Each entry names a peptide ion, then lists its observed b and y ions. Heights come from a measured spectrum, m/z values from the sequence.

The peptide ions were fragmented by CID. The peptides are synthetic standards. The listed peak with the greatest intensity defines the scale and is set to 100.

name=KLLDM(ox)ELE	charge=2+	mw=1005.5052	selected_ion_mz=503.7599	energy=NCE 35
m/z (Th)	relative abundance [%]	ion
148.060	14	y1
242.186	5	b2
261.145	12	y2
309.170	1	b5^2
355.270	21	b3
373.691	6	b6^2
390.187	5	y3
430.233	26	b7^2
470.297	7	b4
537.222	4	y4
617.333	6	b5
652.249	17	y5
746.375	30	b6
765.333	7	y6
859.459	100	b7
$$$$

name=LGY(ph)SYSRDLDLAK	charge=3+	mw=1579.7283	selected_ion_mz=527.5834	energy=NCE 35
m/z (Th)	relative abundance [%]	ion
171.113	2	b2
218.150	2	y2
331.234	13	y3
414.142	7	b3
415.740	2	y7^2
446.261	2	y4
454.189	2	b7^2
459.256	2	y8^2
501.174	8	b4
511.703	5	b8^2
540.788	2	y9^2
559.345	4	y5
568.245	1	b9^2
584.304	8	y10^2
625.758	20	b10^2
674.372	3	y6
682.300	3	b11^2
705.819	32	y11^2
717.819	2	b12^2
734.329	100	y12^2
751.270	2	b6
907.371	1	b7
917.505	2	y8
1080.568	2	y9
1250.509	2	b10
$$$$

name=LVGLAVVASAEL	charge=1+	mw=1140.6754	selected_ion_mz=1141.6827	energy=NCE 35
m/z (Th)	relative abundance [%]	ion
383.265	1	b4
454.302	3	b5
553.371	9	b6
589.319	6	y6
652.439	18	b7
688.388	2	y7
723.476	22	b8
759.425	1	y8
810.508	15	b9
881.545	46	b10
929.530	4	y10
1010.588	100	b11
1028.599	6	y11
$$$$